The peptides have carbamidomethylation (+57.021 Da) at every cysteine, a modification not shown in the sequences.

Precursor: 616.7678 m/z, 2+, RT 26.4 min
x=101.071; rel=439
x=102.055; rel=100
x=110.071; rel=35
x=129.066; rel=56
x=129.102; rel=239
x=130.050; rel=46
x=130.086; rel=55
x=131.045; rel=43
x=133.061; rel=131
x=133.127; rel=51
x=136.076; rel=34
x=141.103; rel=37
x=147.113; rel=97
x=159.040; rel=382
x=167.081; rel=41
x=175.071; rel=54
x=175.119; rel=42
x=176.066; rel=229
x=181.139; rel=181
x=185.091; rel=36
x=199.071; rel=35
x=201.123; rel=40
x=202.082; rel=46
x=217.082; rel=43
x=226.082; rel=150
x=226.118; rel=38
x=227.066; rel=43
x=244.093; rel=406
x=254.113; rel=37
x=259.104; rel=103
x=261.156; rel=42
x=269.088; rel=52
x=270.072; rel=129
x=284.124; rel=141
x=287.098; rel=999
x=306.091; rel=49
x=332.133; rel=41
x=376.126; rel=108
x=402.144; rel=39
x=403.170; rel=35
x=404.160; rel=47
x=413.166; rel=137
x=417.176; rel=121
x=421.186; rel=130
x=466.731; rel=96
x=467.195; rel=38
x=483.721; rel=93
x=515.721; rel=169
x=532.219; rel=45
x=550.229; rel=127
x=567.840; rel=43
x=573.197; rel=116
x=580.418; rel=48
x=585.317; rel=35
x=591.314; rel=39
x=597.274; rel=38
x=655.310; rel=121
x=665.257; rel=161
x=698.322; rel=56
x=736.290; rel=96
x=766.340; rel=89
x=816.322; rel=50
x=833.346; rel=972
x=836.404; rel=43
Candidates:
* (carb)-DQLPADECNK, good, 90%
Modified residues: carbamylation on the N-terminus
Calculated mass: 1231.5139 Da
Precursor error: +5.8 ppm
Matched intensity: 62%
Bonds covered: 9 of 9
Precursor neutral mass: 1231.521 Da
Residues the ladder does not order: none
Matched peaks:
x=101.071; rel=439; ann=immonium Q
x=102.055; rel=100; ann=immonium E
x=110.071; rel=35; ann=?
x=129.066; rel=56; ann=?
x=129.102; rel=239; ann=y1-H2O
x=130.050; rel=46; ann=?
x=130.086; rel=55; ann=y1-NH3
x=131.045; rel=43; ann=a1
x=133.061; rel=131; ann=?
x=133.127; rel=51; ann=?
x=136.076; rel=34; ann=?
x=141.103; rel=37; ann=?
x=147.113; rel=97; ann=y1
x=159.040; rel=382; ann=b1
x=167.081; rel=41; ann=?
x=175.071; rel=54; ann=?
x=175.119; rel=42; ann=?
x=176.066; rel=229; ann=?
x=181.139; rel=181; ann=?
x=185.091; rel=36; ann=?
x=199.071; rel=35; ann=?
x=201.123; rel=40; ann=?
x=202.082; rel=46; ann=?
x=217.082; rel=43; ann=?
x=226.082; rel=150; ann=?
x=226.118; rel=38; ann=?
x=227.066; rel=43; ann=?
x=244.093; rel=406; ann=?
x=254.113; rel=37; ann=?
x=259.104; rel=103; ann=a2
x=261.156; rel=42; ann=y2
x=269.088; rel=52; ann=b2-H2O
x=270.072; rel=129; ann=b2-NH3
x=284.124; rel=141; ann=int(PAD)
x=287.098; rel=999; ann=b2
x=306.091; rel=49; ann=?
x=332.133; rel=41; ann=?
x=376.126; rel=108; ann=?
x=402.144; rel=39; ann=?
x=403.170; rel=35; ann=?
x=404.160; rel=47; ann=y3-NH3
x=413.166; rel=137; ann=int(PADE)
x=417.176; rel=121; ann=y7²⁺
x=421.186; rel=130; ann=y3
x=466.731; rel=96; ann=?
x=467.195; rel=38; ann=?
x=483.721; rel=93; ann=?
x=515.721; rel=169; ann=?
x=532.219; rel=45; ann=y4-H2O
x=550.229; rel=127; ann=y4
x=567.840; rel=43; ann=?
x=573.197; rel=116; ann=int(PADEC)
x=580.418; rel=48; ann=?
x=585.317; rel=35; ann=?
x=591.314; rel=39; ann=?
x=597.274; rel=38; ann=?
x=655.310; rel=121; ann=?
x=665.257; rel=161; ann=y5
x=698.322; rel=56; ann=?
x=736.290; rel=96; ann=y6
x=766.340; rel=89; ann=?
x=816.322; rel=50; ann=y7-NH3
x=833.346; rel=972; ann=y7
x=836.404; rel=43; ann=?

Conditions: Origin (species): Homo sapiens. Recorded for this sample: material: T lymphocyte nuclei; extract: TiO2 phosphopeptide enrichment; silac mix: resting vs IL-2 stimulated 5 min. The sample was digested using trypsin. Fragmentation was done with HCD.